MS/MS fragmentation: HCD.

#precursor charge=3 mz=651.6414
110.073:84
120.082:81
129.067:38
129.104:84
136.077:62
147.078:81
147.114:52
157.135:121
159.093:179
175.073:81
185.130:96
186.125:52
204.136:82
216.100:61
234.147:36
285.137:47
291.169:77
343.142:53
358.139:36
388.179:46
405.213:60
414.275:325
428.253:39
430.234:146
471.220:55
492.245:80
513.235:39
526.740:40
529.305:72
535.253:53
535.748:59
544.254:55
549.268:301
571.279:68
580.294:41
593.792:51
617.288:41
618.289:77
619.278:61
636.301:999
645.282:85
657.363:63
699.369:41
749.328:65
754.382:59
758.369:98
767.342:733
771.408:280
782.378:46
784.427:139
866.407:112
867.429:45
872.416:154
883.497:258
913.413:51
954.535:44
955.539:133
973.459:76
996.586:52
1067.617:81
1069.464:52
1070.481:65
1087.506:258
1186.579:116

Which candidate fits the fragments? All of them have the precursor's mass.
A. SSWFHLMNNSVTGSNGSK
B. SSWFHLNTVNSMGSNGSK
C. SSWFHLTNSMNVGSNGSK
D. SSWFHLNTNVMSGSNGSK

SSWFHLNTNVMSGSNGSK, listed as D. Matched b and y ions by option: 9 for A, 14 for B, 10 for C and 18 for D.

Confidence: 99%
Fragment matches: 636.301 = y7; 767.342 = y8; 549.268 = y6; 1087.506 = b9; 159.093 = imm(W); 872.416 = b7; 1186.579 = b10; 866.407 = y9; 758.369 = b6; 645.282 = b5; 129.104 = y1-H2O; 110.073 = imm(H); 120.082 = imm(F); 147.078 = a2; 175.073 = b2; 492.245 = y5; 618.289 = y7-H2O; 291.169 = y3; 973.459 = b8; 1070.481 = b9-NH3; 749.328 = y8-H2O; 216.100 = int NT; 619.278 = y7-NH3; 405.213 = y4; 535.748 = b9-NH3 2+; 544.254 = b9 2+; 471.220 = int WFH; 535.253 = b9-H2O 2+; 343.142 = b3-H2O; 147.114 = y1; 593.792 = b10 2+; 285.137 = int FH; 617.288 = a5; 234.147 = y2